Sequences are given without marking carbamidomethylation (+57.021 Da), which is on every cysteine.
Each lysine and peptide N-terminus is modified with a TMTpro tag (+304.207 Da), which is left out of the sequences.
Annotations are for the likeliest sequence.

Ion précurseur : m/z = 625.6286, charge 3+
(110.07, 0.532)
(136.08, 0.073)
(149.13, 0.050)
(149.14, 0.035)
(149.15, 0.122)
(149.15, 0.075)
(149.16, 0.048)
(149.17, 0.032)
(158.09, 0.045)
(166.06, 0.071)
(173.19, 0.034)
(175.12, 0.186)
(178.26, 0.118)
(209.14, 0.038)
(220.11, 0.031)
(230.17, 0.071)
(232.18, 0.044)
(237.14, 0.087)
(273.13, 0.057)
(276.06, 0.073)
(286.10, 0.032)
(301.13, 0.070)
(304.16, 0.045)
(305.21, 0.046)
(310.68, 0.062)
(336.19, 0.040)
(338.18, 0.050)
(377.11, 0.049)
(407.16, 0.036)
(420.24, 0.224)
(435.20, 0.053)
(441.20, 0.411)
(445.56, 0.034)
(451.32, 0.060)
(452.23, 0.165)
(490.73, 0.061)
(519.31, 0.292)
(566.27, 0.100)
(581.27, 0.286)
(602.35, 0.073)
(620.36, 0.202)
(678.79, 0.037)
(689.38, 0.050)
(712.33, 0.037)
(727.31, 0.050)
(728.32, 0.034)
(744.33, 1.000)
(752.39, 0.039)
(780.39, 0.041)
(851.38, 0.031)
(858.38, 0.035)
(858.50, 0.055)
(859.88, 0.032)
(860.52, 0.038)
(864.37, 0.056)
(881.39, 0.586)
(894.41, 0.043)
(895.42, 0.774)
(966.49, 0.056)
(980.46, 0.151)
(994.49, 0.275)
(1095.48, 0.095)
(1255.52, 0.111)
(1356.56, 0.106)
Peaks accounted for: 110.07 immonium H | 136.08 immonium Y | 158.09 y1-17 | 175.12 y1 | 209.14 internal-VH-28 | 237.14 internal-VH | 273.13 internal-HY-28 | 276.06 internal-CD | 301.13 internal-HY | 305.21 intact tag | 338.18 y2 | 377.11 internal-TCD | 407.16 internal-YEN | 420.24 b1 | 435.20 y3-17 | 441.20 y6^2 | 452.23 y3 | 490.73 y7^2 | 519.31 b2 | 566.27 b7^2 | 581.27 y4 | 602.35 b3-18 | 620.36 b3 | 678.79 y10^2 | 712.33 b9^2 | 727.31 y5-17 | 728.32 y11^2 | 744.33 y5 | 752.39 a4 | 780.39 b4 | 864.37 y6-17 | 881.39 y6 | 895.42 b5 | 966.49 a6 | 980.46 y7 | 994.49 b6 | 1095.48 y8 | 1255.52 y9 | 1356.56 y10
Ranking: {"DVTCDVHYENYR": 0.99}
Modified residues: only the fixed ones
Molecular formula: C74[13C]7H120N20[15N]2O27S
Calculated mass: 1873.8590 Da
Error: +2.7 ppm
Bonds covered: 11 of 11
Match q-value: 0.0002
Residues whose order the peaks leave open: none

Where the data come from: This sample is of Mus musculus origin. The sample: material: heart. Proteins were proteolysed with trypsin. Setup: Orbitrap Fusion Lumos, HCD.